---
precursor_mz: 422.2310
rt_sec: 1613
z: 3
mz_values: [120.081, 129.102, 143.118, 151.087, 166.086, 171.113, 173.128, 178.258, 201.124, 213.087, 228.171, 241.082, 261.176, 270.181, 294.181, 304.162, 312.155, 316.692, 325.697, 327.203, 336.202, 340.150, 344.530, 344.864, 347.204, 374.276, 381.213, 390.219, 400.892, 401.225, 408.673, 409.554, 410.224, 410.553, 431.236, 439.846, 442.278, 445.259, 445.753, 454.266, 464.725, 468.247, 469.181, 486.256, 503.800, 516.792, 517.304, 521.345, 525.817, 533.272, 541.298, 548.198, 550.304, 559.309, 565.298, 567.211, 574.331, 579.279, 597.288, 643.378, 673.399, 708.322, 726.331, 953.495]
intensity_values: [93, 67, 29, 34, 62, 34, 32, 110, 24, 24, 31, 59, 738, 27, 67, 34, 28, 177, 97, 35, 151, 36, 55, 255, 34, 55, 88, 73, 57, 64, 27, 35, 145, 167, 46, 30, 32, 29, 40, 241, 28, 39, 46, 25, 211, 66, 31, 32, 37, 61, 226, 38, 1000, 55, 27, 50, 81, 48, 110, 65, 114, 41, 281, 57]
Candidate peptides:
- EEVKEEVKKF - 99%
Modified residues: none | Error: +0.1 ppm | Matched intensity: 64% | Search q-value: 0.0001 | Protein match: Probable ATP-dependent RNA helicase DDX46 (DDX46, Q7L014) | Position in protein: 233-242 | Organism: Homo sapiens | Observed mass: 1263.671 Da | Order not shown by the fragments: V7-K8
Assigned peaks:
  120.08 immonium F
  166.09 y_1
  228.17 internal VK
  241.08 b_2-H2O
  261.18 y_4++
  294.18 y_2
  316.69 y_5-H2O++
  325.70 y_5++
  336.20 y_8+++
  340.15 b_3-H2O
  381.21 y_6-H2O++
  390.22 y_6++
  445.26 y_7-H2O++
  445.75 y_7-NH3++
  454.27 y_7++
  468.25 b_4-H2O
  486.26 b_4
  503.80 y_8++
  521.35 y_4
  541.30 b_9-H2O++
  550.30 b_9++
  597.29 b_5-H2O
  726.33 b_6-H2O
  953.50 b_8-H2O

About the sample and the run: Sample from Homo sapiens. Sample details: material: brain tumor tissue; clinical group: medulloblastoma; extract: HLA class I immunoprecipitation (W6/32). Note that the peptides were measured with no protease digestion. Note that the data were acquired on Orbitrap Fusion Lumos with CID fragmentation.